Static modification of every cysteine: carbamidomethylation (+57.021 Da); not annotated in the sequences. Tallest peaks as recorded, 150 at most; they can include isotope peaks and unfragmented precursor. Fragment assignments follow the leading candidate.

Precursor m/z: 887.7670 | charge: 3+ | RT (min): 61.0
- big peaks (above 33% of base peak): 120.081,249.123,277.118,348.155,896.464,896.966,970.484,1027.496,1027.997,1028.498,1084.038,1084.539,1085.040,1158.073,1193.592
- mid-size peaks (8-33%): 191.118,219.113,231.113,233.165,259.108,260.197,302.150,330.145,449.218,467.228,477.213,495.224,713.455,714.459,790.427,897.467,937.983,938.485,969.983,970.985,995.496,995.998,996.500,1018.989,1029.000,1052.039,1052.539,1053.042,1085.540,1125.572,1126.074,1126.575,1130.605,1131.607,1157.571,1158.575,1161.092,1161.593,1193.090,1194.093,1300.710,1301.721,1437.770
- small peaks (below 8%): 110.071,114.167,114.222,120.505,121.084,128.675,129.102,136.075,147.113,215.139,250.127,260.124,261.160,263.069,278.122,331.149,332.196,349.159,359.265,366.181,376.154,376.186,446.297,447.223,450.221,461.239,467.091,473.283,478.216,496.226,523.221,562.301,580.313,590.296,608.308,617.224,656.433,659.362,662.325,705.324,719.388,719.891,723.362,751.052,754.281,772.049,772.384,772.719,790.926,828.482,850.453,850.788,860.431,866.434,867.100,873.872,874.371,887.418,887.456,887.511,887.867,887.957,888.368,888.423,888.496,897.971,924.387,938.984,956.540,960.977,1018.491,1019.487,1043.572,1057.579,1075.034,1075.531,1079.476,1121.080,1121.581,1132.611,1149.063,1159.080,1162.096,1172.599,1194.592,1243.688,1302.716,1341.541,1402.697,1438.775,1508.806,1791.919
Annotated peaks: 147.11 (y1); 260.20 (y2); 359.27 (y3); 446.30 (y4); 656.43 (y6); 713.46 (y7); 828.48 (y8); 956.54 (y9); 1043.57 (y10); 1130.61 (y11); 1243.69 (y12); 1300.71 (y13); 1437.77 (y14); 719.39 (y14^2); 1508.81 (y15); 790.43 (y16^2); 1791.92 (y18); 896.46 (y18^2); 969.98 (y19^2); 1027.50 (y20^2); 1084.04 (y21^2); 1157.57 (y22^2); 772.05 (y22^3); 1193.09 (y23^2); 277.12 (b2); 348.16 (b3); 495.22 (b4); 608.31 (b5); 129.10 (y1-H2O); 215.14 (y4-NH3^2); 937.98 (y19-CH4SO^2); 960.98 (y19-H2O^2); 995.50 (y20-CH4SO^2); 1018.49 (y20-H2O^2); 1018.99 (y20-NH3^2); 1052.04 (y21-CH4SO^2); 1075.03 (y21-H2O^2); 1125.57 (y22-CH4SO^2); 1149.06 (y22-NH3^2); 1161.09 (y23-CH4SO^2); 259.11 (b2-H2O); 330.15 (b3-H2O); 477.21 (b4-H2O); 590.30 (b5-H2O); 705.32 (b6-H2O); 249.12 (a2); 467.23 (a4); 580.31 (a5); 866.43 (precursor-CH4SO^3); 191.12 (internal FA-CO); 219.11 (internal FA); 233.17 (internal FI-CO); 261.16 (internal FI); 263.07 (internal DM(+15.99)); 332.20 (internal AFI); 366.18 (internal FAF); 376.15 (internal IDM(+15.99)); 376.19 (internal FID); 447.22 (internal AFID); 523.22 (internal FIDM(+15.99)); 110.07 (imm H); 120.08 (imm F); 121.08 (imm F+i); 250.13 (a2+i); 278.12 (b2+i); 331.15 (b3-H2O+i); 349.16 (b3+i); 478.22 (b4-H2O+i); 496.23 (b4+i); 714.46 (y7+i); 719.89 (y14^2+i); 772.38 (y22^3+i); 772.72 (y22^3+2i); 790.93 (y16^2+i); 896.97 (y18^2+i); 897.47 (y18^2+2i); 897.97 (y18^2+3i); 938.49 (y19-CH4SO^2+i); 938.98 (y19-CH4SO^2+2i); 970.48 (y19^2+i); 970.99 (y19^2+2i); 996.00 (y20-CH4SO^2+i); 996.50 (y20-CH4SO^2+2i); 1019.49 (y20-NH3^2+i); 1028.00 (y20^2+i); 1028.50 (y20^2+2i); 1029.00 (y20^2+3i); 1052.54 (y21-CH4SO^2+i); 1053.04 (y21-CH4SO^2+2i); 1075.53 (y21-H2O^2+i); 1084.54 (y21^2+i); 1085.04 (y21^2+2i); 1085.54 (y21^2+3i); 1126.07 (y22-CH4SO^2+i); 1126.58 (y22-CH4SO^2+2i); 1131.61 (y11+i); 1132.61 (y11+2i); 1158.07 (y22^2+i); 1158.58 (y22^2+2i); 1159.08 (y22^2+3i); 1161.59 (y23-CH4SO^2+i); 1162.10 (y23-CH4SO^2+2i); 1193.59 (y23^2+i); 1194.09 (y23^2+2i); 1194.59 (y23^2+3i); 1301.72 (y13+i); 1302.72 (y13+2i); 1438.78 (y14+i)
Rank 1: EFAFIDM(+15.99)PDAAHGISSQDGPLSVLK
Assignment confidence: 0.99
Next best: none found
Formula: C118H181N29O39S
Monoisotopic mass: 2660.2792 Da
Matched intensity: 90%
Bonds covered: 21 of 24
Source protein: Gasdermin-E (GSDME, O60443)
Protein positions: 262-286

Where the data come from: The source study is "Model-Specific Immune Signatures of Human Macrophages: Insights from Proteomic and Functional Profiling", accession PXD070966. The biological source of the sample is Homo sapiens. Recorded for this sample: material: PBMC-derived macrophages; treatment: IFN-gamma; dose: 10 ng/mL; time: 48 h; medium: RPMI-1640 with 5% human serum and M-CSF. Protease for the digest: trypsin. Mass spectrometer Orbitrap Exploris 480, fragmentation HCD.